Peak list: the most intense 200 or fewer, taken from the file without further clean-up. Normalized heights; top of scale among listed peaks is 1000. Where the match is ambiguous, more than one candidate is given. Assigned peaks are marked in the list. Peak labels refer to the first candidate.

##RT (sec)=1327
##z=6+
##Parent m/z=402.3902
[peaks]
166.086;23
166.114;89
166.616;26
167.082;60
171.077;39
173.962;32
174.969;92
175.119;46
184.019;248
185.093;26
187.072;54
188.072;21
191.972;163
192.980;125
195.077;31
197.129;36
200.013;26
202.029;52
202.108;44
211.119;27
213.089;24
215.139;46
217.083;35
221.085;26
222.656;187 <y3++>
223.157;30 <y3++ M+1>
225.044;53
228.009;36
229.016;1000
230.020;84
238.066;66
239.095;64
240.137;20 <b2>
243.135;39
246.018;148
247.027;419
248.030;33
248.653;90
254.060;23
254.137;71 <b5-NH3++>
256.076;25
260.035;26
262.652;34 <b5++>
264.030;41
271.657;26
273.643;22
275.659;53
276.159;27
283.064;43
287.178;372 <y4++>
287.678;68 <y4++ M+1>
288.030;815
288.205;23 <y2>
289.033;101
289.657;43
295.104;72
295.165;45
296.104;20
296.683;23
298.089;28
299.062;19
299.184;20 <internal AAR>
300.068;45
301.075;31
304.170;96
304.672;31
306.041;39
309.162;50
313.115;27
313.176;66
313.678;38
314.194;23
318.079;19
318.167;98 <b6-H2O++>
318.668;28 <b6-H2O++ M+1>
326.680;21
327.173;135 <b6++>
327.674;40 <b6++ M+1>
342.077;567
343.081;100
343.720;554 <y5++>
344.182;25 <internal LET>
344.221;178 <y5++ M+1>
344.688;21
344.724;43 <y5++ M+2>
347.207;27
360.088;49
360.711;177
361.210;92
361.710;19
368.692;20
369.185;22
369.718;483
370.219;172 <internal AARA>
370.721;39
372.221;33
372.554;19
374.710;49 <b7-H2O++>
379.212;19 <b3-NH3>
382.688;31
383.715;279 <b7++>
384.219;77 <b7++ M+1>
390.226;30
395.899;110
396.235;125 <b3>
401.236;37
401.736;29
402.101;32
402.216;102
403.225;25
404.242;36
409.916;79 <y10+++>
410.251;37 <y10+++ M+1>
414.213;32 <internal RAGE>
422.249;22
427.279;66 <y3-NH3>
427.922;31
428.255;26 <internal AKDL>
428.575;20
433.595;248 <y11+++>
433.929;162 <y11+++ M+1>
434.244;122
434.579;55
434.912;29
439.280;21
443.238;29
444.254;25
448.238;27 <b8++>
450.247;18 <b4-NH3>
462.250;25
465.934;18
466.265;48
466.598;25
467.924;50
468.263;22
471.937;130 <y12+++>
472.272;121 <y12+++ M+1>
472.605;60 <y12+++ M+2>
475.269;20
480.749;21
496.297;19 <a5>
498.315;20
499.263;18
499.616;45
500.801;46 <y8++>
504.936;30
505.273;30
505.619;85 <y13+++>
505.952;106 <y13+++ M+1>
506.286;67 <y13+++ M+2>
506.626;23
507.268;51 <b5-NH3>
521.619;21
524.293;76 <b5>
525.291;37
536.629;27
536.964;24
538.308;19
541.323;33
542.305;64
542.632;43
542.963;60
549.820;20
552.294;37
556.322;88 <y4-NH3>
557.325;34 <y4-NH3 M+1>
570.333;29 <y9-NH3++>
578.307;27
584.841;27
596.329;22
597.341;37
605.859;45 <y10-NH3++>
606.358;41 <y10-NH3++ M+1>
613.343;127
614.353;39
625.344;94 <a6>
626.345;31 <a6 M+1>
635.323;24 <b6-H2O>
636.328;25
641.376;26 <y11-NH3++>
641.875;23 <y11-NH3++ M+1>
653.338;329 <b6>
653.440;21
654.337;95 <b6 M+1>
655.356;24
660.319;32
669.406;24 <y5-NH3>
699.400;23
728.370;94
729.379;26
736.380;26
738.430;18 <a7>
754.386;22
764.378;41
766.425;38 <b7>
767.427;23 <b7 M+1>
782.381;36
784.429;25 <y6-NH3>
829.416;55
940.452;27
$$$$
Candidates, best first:
* (-17.03)-QKRAGELETDAARAKDLERRL	confident
Formula: C100H173N35O34
Theoretical neutral mass: 2408.2884 Da
Matched intensity: 35%
Cleavages seen: 14 of 20
Protein: OmpA-like domain-containing protein (NITMOv2_2507, A0A0K2GD97)
Residues: 219-239
Precursor neutral mass: 2408.298 Da
Residues whose order the peaks leave open: Q1-K2, A4-G5, A12-R13, A14-D16, R20-L21

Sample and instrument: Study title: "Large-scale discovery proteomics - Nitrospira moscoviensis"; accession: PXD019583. Origin (species): Nitrospira moscoviensis. Sample conditions: strain: M-1; genome: NZ_CP011801.1; material: cells; medium: NOB mineral salts medium with nitrite; setting: membrane bioreactor, steady state; extract: membrane protein fraction (DDM solubilised). enzyme=chymotrypsin. The instrument in this experiment was Q Exactive.